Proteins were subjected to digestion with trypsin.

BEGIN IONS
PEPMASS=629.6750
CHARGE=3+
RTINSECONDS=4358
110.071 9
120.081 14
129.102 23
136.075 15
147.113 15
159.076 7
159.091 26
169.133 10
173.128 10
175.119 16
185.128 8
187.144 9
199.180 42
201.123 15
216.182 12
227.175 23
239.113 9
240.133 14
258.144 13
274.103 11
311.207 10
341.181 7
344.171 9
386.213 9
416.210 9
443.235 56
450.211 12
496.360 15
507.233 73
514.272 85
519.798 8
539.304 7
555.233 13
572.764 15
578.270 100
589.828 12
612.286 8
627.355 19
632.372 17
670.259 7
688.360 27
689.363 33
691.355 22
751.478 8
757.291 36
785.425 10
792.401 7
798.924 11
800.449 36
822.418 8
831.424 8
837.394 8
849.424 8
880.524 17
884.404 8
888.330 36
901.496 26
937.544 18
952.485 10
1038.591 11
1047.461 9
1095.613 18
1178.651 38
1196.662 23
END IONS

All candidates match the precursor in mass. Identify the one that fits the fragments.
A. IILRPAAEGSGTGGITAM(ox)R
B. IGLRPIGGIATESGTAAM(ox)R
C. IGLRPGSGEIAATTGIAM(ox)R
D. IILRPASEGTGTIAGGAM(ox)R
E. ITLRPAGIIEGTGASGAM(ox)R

Final answer: D, IILRPASEGTGTIAGGAM(ox)R. Matches (b and y ions) = 5 for A, 1 for B, 1 for C, 17 for D and 2 for E.

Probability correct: 99%
Matched peaks:
ion	m/z
y_6	578.27
y_6-CH4SO	514.27
y_5	507.23
y_5-CH4SO	443.24
a_2	199.18
b_12-H2O	1178.65
b_12	1196.66
b_2	227.18
y_7	691.36
y_7-CH4SO	627.36
b_11	1095.61
b_9	937.54
b_8	880.52
y_1	175.12
b_4	496.36
b_12-H2O++	589.83
y_4	450.21
b_10	1038.59
int(SEG)	274.10
y_9-CH4SO	785.43
y_9-H2O++	416.21
y_4-CH4SO	386.21
y_13++	612.29
int(IA)	185.13
y_9	849.42
y_17-NH3++	822.42
b_10++	519.80
b_7	751.48
y_8	792.40
int(AS)	159.08
b_11-H2O++	539.30